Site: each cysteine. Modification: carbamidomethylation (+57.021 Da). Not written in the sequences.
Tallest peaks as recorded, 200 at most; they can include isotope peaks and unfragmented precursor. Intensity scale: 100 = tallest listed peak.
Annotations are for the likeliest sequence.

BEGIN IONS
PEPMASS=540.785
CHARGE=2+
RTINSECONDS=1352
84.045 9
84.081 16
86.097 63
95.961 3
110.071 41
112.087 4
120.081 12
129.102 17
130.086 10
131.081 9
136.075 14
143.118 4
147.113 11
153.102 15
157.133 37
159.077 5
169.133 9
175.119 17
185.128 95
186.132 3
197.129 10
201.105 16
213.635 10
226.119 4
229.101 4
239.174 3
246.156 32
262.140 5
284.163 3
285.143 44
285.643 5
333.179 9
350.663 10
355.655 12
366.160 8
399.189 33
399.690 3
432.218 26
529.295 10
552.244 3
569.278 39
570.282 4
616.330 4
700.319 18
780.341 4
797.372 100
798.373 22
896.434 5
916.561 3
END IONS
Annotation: 175.119 is y1+ +R; 246.156 is y2+ +A; 432.218 is y4+ +GE; 569.278 is y5+ +H; 285.143 is y5++; 700.319 is y6+ +M; 350.663 is y6++; 797.372 is y7+ +P; 399.189 is y7++; 896.434 is y8+ +V; 185.128 is b2+ +IA; 780.341 is y7-NH3+; 157.133 is a2+; 169.133 is int(VP-CO); 197.129 is int(VP); 201.105 is int(PM-CO); 229.101 is int(PM); 366.160 is int(PMH); 84.045 is imm(E-H2O); 86.097 is imm(L/I); 110.071 is imm(H); 112.087 is imm(R-NH3); 186.132 is b2+ 13C; 285.643 is y5++ 13C; 399.690 is y7++ 13C; 570.282 is y5+ 13C; 798.373 is y7+ 13C
Sequence: IAVPMHGEAR [low] or LAVPMHGEAR [low]

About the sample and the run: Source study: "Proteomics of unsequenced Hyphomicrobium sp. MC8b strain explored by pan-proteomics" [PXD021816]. The sample material stems from Hyphomicrobium sp. MC8b. Differential label-free shotgun proteomics of the unsequenced dichloromethane-degrading bacterium Hyphomicrobium sp. MC8b grown with dichloromethane or methanol as sole carbon source (five biological replicates each in the study), searched against a pan-proteome database of 13 Hyphomicrobium genomes. The aim was to identify proteins needed for dichloromethane degradation, notably the DcmA dehalogenase. Recorded for this sample: strain: MC8b; material: cells; medium: mineral minimal medium; time: exponential phase; genome: PRJEB40967. Digestion: trypsin. Source instrument: Q Exactive HF.